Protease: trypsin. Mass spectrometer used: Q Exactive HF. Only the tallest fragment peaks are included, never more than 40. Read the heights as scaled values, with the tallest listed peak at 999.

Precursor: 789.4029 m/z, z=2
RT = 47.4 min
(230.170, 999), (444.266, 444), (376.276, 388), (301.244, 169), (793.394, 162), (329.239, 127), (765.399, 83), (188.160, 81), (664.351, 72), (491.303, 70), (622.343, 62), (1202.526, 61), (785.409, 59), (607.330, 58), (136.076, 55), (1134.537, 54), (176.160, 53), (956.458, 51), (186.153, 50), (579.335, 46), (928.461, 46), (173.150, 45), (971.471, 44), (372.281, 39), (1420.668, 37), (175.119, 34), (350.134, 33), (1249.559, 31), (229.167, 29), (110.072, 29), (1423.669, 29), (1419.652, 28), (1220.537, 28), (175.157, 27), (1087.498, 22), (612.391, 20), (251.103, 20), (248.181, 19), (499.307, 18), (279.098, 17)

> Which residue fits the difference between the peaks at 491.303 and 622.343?
The gap is 131.040, which matches methionine (M), residue mass 131.040.

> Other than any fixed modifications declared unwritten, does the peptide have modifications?
Reportable modification: yes; a TMT 6/10/11-plex tag on the N-terminus and a TMT 6/10/11-plex tag on K9.

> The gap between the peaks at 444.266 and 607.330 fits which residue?
A gap of 163.064 fits tyrosine (Y), residue mass 163.063.

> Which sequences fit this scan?
(tmt)-VDYGEYMDK(tmt)
Chance of being right: 99%
Other possibilities: none

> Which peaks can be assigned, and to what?
136.076 (immonium Y) | 230.170 (tag ion) | 251.103 (DY-CO internal) | 279.098 (DY internal) | 301.244 (a1) | 329.239 (b1) | 350.134 (YGE internal) | 376.276 (y1) | 444.266 (b2) | 491.303 (y2) | 579.335 (a3) | 607.330 (b3) | 622.343 (y3) | 664.351 (b4) | 765.399 (a5) | 785.409 (y4) | 793.394 (b5) | 928.461 (a6) | 956.458 (b6) | 971.471 (y6) | 1087.498 (b7) | 1134.537 (y7) | 1202.526 (b8) | 1249.559 (y8)

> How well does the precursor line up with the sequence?
Since the calculated m/z is 789.3997, the error works out to +4.0 ppm.

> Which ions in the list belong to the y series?
y1, y2, y3, y4, y6, y7 and y8.